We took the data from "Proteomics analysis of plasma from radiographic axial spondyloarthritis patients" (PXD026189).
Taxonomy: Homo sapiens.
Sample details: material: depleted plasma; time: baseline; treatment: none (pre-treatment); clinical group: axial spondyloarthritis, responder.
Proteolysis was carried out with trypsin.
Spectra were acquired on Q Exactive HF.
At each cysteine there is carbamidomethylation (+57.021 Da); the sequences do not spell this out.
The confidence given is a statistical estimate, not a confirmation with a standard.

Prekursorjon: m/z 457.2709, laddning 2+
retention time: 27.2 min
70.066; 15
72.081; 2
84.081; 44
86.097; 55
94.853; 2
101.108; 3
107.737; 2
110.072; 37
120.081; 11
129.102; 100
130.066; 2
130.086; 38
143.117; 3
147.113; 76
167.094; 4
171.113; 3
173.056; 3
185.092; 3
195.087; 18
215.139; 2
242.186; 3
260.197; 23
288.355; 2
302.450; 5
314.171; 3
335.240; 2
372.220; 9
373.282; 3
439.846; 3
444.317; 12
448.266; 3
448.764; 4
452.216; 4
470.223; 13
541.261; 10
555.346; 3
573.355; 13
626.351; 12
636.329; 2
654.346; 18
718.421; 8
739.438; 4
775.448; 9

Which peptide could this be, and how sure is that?
[Gln->pyro-Glu]-QTKEALLK (very strong)

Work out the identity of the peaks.
129.10	y1-H2O
147.11	y1
86.10	Imm-L/I
84.08	Imm-K-NH3
130.09	y1-NH3
260.20	y2
654.35	b6
470.22	b4
573.36	y5
444.32	y4
626.35	a6
541.26	b5
452.22	b4-H2O
314.17	EAL internal
373.28	y3
448.27	parent-H2O²⁺
242.19	y2-H2O
185.09	a2
555.35	y5-H2O
101.11	Imm-K
636.33	b6-H2O